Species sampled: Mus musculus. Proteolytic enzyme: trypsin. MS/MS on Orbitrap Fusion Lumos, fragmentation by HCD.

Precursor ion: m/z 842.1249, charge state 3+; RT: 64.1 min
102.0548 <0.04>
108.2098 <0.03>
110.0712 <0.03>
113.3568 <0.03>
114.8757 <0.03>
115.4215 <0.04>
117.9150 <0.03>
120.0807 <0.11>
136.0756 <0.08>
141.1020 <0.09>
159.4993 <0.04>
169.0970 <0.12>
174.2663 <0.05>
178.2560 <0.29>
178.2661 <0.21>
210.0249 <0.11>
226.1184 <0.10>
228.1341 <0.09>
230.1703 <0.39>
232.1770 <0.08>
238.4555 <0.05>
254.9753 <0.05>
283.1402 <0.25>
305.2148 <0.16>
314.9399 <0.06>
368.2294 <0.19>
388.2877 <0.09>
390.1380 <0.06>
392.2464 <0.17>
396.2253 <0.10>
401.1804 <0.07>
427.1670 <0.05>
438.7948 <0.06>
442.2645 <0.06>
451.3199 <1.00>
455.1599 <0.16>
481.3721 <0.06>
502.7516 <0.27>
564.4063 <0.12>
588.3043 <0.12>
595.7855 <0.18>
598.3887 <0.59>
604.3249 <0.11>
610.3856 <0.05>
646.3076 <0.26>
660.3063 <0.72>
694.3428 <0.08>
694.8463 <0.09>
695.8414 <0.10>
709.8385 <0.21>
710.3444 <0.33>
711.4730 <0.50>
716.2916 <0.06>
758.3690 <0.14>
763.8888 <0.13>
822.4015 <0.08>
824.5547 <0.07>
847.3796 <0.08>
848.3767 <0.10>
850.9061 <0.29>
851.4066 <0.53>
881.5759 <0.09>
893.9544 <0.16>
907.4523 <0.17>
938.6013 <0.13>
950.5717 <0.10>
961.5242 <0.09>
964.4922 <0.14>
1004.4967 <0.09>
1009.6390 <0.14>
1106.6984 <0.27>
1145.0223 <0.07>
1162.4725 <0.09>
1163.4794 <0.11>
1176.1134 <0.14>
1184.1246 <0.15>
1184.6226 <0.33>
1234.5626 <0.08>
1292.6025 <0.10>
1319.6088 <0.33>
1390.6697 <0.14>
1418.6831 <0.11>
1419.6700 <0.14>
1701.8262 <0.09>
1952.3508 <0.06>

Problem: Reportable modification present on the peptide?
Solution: Yes, the peptide has a TMTpro tag on the N-terminus and a TMTpro tag on K18.

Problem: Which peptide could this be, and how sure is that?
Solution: {"(+304.21)-SPDREDGEEVPAGGILFK(+304.21)": "99%"}

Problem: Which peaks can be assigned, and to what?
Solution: 102.05: immonium E, 120.08: immonium F, 141.10: internal-PA-CO, 169.10: internal-PA, 226.12: internal-PAG, 228.13: internal-GGI, 283.14: internal-PAGG, 305.21: intact tag, 392.25: b1, 396.23: internal-PAGGI, 401.18: internal-DRE, 451.32: y1, 502.75: b6++, 595.79: b8++, 598.39: y2, 604.32: b3, 660.31: b9++, 709.84: b10++, 710.34: b10++ iso1, 711.47: y3, 758.37: b11++, 822.40: b13++, 824.55: y4, 850.91: b14++, 851.41: b14++ iso1, 881.58: y5, 907.45: b15++, 938.60: y6, 1004.50: b6, 1009.64: y7, 1106.70: y8, 1319.61: b9, 1390.67: a10, 1418.68: b10

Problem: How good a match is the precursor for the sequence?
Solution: The mass error is +2.5 ppm, as the calculated m/z is 842.1228.

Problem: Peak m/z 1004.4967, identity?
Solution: m/z 1004.4967 corresponds to b6, i.e. the first 6 residues (SPDRED), charge 1+.

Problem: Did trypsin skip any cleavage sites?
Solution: 1: after R4.

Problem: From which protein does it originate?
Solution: Synemin (Synm, Q70IV5), residues 1049 to 1066.